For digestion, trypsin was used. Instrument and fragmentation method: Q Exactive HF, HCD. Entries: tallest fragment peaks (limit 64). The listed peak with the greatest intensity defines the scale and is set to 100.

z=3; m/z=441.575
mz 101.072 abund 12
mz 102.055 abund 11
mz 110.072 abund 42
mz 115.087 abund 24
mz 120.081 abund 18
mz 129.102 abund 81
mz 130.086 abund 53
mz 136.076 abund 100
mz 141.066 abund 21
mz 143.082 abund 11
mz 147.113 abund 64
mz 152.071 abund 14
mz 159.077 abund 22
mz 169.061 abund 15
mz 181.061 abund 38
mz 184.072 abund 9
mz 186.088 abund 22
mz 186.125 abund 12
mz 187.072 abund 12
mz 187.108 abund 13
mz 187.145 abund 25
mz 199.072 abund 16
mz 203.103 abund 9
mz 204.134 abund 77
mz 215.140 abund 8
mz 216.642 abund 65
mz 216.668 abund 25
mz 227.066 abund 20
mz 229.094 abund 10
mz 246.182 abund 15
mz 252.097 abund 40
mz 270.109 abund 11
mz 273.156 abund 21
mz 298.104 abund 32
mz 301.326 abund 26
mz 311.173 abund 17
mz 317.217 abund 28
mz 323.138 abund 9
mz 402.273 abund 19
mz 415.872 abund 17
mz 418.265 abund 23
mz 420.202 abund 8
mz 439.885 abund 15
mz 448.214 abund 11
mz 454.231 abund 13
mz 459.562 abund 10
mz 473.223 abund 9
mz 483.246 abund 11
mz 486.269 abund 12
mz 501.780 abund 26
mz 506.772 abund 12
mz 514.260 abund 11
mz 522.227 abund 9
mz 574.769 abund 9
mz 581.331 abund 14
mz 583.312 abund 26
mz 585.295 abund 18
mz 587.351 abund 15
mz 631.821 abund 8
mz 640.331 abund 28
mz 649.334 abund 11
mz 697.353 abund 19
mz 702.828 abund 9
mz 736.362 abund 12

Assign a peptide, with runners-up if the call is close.
TLRDYSGQGVVK (prob. 0.99)

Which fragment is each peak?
{"y1+": 147.11, "y2+": 246.18, "y4+": 402.27, "y6+": 587.35, "b2+": 215.14, "b3++": 186.13, "b4+": 486.27, "b5+": 649.33, "b6+": 736.36, "y1-H2O+": 129.10, "y1-NH3+": 130.09, "a2+": 187.15, "immonium Q": 101.07, "immonium Y": 136.08}